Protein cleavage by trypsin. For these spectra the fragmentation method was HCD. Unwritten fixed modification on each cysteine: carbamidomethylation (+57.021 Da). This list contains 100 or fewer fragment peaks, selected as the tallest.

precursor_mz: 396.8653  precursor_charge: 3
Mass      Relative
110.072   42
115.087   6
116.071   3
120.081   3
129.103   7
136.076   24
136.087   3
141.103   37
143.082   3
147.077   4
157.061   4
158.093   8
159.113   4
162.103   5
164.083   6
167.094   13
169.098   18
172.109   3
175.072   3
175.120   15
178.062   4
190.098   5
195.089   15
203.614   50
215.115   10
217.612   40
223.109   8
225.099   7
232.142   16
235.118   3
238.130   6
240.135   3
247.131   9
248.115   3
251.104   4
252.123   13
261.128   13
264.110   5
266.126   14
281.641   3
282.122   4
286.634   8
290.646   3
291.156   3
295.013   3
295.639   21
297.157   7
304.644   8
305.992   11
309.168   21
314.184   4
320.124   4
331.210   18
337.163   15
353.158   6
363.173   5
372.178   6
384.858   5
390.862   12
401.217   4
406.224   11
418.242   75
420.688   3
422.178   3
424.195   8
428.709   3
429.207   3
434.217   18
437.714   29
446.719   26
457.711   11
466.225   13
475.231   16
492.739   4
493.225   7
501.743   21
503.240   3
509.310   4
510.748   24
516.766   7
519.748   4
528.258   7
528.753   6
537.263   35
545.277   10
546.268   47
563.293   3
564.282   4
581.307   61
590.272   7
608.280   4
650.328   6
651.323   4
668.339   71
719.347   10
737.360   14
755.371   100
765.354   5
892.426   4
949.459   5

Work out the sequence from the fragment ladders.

Precursor neutral mass is 1187.574 Da (m/z 396.8653, charge state 3+).

y series, read from the C-terminus, beginning at water plus a proton (19.018):
y1 175.120: +156.102 = R
y2 232.142: +57.022 = G
y3 331.210: +99.068 = V
y4 418.242: +87.032 = S
y5 581.307: +163.065 = Y
y6 668.339: +87.032 = S
y7 755.371: +87.032 = S
y8 892.426: +137.055 = H
y9 949.459: +57.033 = G
Gap between the last y ion and the whole peptide (MH+): 239.12 = a stretch of undetermined residues

Starting from a proton (1.007), the b series reads from the N-terminus:
b2 169.098: +168.091 = perhaps A + P (order unknown)
b3 240.135: +71.037 = A
b4 297.157: +57.022 = G
b5 434.217: +137.060 = H
b7 608.280: +174.063 = maybe S + S

These singly charged ions give only part of the sequence: (168.091 Da)AGHSSYSVGR.

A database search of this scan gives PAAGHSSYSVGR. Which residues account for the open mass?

168.091 = PA (calculated 168.090)
Calculated mass 1187.568 Da; observed 1187.574 Da.

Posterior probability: 99%
Annotated peaks:
imm H	110.072
int. AA-CO	115.087
imm Y	136.076
a(2)	141.103
int. AA	143.082
int. SS-CO	147.077
int. SS-H2O	157.061
y(1)-NH3	158.093
int. GH-CO	167.094
b(2)	169.098
int. SS	175.072
y(1)	175.120
int. GH	195.089
y(2)-NH3	215.115
b(5)++	217.612
int. SY-CO	223.109
int. HS	225.099
y(2)	232.142
b(3)	240.135
int. SY	251.104
b(6)-H2O++	252.123
b(6)++	261.128
int. GHS-H2O	264.110
int. AGH	266.126
int. GHS	282.122
y(5)++	291.156
b(7)-H2O++	295.639
b(4)	297.157
b(7)++	304.644
y(3)-NH3	314.184
y(3)	331.210
int. AAGH	337.163
int. AGHS	353.158
precursor-H2O+++	390.862
y(4)-NH3	401.217
a(5)	406.224
y(4)	418.242
b(9)-H2O++	420.688
b(5)	434.217
y(8)-H2O++	437.714
y(8)++	446.719
y(9)-H2O++	466.225
y(9)++	475.231
y(10)-H2O++	501.743
b(6)-H2O	503.240
y(10)++	510.748
y(11)-H2O++	537.263
y(11)++	546.268
y(5)-H2O	563.293
y(5)-NH3	564.282
y(5)	581.307
b(7)-H2O	590.272
b(7)	608.280
y(6)-H2O	650.328
y(6)	668.339
y(7)-H2O	737.360
y(7)	755.371
y(8)	892.426
y(9)	949.459